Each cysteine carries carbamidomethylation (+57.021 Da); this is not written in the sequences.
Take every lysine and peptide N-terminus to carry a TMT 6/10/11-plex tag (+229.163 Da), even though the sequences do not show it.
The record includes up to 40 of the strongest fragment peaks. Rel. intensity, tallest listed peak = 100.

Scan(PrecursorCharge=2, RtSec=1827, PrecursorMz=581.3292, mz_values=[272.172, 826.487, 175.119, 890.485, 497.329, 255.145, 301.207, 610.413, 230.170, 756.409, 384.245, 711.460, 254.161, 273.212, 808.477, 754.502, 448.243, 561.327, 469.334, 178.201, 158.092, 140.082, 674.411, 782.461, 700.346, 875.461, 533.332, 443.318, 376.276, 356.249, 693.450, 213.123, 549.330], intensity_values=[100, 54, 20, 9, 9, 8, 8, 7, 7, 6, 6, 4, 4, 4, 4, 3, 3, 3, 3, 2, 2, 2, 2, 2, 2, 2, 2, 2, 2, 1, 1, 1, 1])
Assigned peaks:
| m/z | ion |
|---|---|
| 158.092 | y1-NH3 |
| 175.119 | y1 |
| 230.170 | whole tag |
| 254.161 | y2-H2O |
| 255.145 | y2-NH3 |
| 272.172 | y2 |
| 273.212 | a1 |
| 301.207 | b1 |
| 384.245 | b2-CH4SO |
| 448.243 | b2 |
| 497.329 | b3-CH4SO |
| 533.332 | a3 |
| 549.330 | prec-CH4SO(2+) |
| 561.327 | b3 |
| 610.413 | b4-CH4SO |
| 674.411 | b4 |
| 711.460 | b5-CH4SO |
| 826.487 | b6-CH4SO |
| 890.485 | b6 |
Likeliest peptide: AM[+15.9949]LLTDPR
Estimated confidence: 0.99
Modifications: oxidation on M2
Chemical formula: C47[13C]4H89N12[15N]O15S
Calculated mass: 1160.6426 Da
Precursor mass error: +1.0 ppm
Intensity explained: 89%
Protein: Flavin-containing monooxygenase 1 (Fmo1, P50285)
Taxon: Mus musculus
Neutral mass: 1160.644 Da
Stretches of unproven order: T5-D6

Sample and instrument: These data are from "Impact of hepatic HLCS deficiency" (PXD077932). Sample from Mus musculus. Experimental condition: run type: fraction series; material: liver; genotype: Hlcs floxed; time: 24 h fasted; tmt mix: eGFP-injected control and iCre-injected Hlcs liver knockout; fraction: 2. Digestion protease: trypsin. Instrument: Orbitrap Fusion Lumos, HCD.